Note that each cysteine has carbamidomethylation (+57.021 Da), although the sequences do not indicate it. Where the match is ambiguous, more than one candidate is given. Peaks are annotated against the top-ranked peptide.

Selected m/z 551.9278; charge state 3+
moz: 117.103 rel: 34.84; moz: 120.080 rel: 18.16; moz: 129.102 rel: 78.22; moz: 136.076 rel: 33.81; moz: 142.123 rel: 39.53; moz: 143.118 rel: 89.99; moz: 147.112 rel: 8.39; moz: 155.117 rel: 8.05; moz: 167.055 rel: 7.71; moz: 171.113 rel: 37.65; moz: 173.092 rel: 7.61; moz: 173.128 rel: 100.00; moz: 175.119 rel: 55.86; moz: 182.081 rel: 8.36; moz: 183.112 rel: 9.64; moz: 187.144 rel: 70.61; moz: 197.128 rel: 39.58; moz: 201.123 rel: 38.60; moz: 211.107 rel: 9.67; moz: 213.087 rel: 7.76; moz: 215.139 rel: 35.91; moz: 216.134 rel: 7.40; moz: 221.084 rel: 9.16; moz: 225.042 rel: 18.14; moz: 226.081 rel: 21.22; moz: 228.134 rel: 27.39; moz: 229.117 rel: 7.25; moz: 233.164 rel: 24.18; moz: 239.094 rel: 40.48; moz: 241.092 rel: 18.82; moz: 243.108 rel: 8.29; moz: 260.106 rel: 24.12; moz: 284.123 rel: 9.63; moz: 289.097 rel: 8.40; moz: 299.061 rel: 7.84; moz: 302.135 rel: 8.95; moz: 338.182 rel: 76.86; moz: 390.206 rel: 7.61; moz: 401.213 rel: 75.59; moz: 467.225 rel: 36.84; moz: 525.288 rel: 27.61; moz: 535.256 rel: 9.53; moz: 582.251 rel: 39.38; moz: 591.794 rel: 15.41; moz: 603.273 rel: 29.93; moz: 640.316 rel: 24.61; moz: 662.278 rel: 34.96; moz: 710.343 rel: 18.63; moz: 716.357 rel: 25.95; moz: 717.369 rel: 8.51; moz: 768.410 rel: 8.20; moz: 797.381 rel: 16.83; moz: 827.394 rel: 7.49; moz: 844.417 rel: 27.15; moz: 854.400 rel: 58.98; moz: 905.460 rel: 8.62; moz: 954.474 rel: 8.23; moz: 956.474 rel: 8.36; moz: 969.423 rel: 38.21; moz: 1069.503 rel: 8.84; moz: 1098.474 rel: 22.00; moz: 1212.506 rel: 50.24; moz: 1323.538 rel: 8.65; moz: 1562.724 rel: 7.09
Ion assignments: y1+ (175.12), y2+ (338.18), y3+ (467.23), y4+ (582.25), y5+ (710.34), y6+ (797.38), y7+ (854.40), y8+ (969.42), y9+ (1098.47), y10+ (1212.51), b2+ (215.14), y11-NH3+ (1323.54), y11-NH3++ (662.28), b2-H2O+ (197.13), a2+ (187.14), precursor++ (827.39), Y immonium (136.08)
Top candidate: ITVQNEDGSKDEYR - 99%
Elemental formula: C68H108N20O28 | Error: -1.6 ppm | Matched intensity: 38% | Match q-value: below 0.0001 | Measured neutral mass: 1652.762 Da

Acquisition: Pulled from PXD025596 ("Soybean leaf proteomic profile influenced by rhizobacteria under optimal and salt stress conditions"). The sample was taken from Glycine max. Experimental condition: material: leaf; setting: growth chamber, vermiculite; time: 28 days after planting. Proteolytic enzyme: trypsin. Acquisition instrument: Q Exactive HF.